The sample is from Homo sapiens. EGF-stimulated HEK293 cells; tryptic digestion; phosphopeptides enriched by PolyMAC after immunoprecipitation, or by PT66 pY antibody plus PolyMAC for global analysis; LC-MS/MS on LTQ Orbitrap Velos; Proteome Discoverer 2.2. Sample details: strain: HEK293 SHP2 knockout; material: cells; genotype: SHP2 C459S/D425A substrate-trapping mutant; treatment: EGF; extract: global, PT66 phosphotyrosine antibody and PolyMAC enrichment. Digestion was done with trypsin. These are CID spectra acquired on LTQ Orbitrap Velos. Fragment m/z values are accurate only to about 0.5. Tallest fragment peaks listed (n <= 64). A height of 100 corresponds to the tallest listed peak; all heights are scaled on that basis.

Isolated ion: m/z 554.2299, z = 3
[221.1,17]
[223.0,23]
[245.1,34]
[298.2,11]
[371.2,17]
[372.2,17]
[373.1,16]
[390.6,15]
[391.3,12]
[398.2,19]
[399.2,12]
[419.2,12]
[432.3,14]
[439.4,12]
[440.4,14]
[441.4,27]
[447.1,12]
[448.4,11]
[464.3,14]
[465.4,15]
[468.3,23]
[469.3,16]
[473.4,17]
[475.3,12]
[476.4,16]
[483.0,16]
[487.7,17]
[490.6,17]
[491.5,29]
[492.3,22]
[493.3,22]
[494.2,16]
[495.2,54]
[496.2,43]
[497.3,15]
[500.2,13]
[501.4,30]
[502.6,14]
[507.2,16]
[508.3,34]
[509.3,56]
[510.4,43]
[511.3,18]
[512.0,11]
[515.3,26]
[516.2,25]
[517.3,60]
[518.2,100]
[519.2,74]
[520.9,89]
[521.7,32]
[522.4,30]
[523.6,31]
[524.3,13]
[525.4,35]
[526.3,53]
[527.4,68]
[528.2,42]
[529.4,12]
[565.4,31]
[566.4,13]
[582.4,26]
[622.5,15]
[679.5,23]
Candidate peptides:
1. M[+15.9949]HLPSPTDSNFY[+79.9663]R: 80%
2. M[+15.9949]HLPSPTDS[+79.9663]NFYR: 5%
Localization is not certain.
Protein: Epidermal growth factor receptor (EGFR, P00533)
Residues: 987-999
Ions assigned (first sequence): 565.4 y3, 441.4 y6++, 398.2 b3, 495.2 b4, 582.4 b5, 448.4 b8++, 622.5 b11++, 679.5 b6 or y4, 566.4 y3 13C